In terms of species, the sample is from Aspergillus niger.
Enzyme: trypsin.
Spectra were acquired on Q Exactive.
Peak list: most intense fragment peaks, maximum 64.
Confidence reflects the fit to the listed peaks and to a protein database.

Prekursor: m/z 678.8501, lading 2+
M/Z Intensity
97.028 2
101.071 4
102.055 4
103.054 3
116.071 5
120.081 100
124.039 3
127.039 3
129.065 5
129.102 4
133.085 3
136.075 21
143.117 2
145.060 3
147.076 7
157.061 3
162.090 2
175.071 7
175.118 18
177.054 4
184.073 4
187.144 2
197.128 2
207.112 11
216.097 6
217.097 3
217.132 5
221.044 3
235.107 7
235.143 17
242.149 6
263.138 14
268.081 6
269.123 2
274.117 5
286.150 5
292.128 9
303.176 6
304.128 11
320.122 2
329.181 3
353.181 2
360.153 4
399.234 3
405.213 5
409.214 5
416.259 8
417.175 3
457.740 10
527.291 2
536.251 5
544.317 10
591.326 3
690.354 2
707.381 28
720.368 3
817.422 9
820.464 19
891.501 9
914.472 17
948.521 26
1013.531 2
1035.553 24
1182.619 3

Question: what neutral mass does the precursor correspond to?
A neutral mass of 1355.686 Da follows from (m/z − 1.00728) × 2.

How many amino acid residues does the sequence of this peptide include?
It has 12 residues.

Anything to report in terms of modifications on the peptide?
Modifications to report: none.

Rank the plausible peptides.
SSFSGALYQLQR
Chance of being right: 0.99

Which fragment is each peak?
175.12 (y1+); 303.18 (y2+); 416.26 (y3+); 544.32 (y4+); 707.38 (y5+); 820.46 (y6+); 891.50 (y7+); 948.52 (y8+); 1035.55 (y9+); 1182.62 (y10+); 175.07 (b2+); 286.15 (y2-NH3+); 399.23 (y3-NH3+); 527.29 (y4-NH3+); 690.35 (y5-NH3+); 157.06 (b2-H2O+); 304.13 (b3-H2O+); 147.08 (a2+); 129.07 (internal-GA); 145.06 (internal-SG); 207.11 (internal-SF-CO); 216.10 (internal-SGA); 217.10 (internal-SF-H2O); 235.11 (internal-SF); 242.15 (internal-QL); 292.13 (internal-YQ); 329.18 (internal-SGAL); 405.21 (internal-LYQ); 101.07 (imm Q); 120.08 (imm F); 136.08 (imm Y)

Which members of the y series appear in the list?
y1, y2, y3, y4, y5, y6, y7, y8, y9 and y10.

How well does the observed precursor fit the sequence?
A theoretical m/z of 678.8490 puts the error at +1.7 ppm.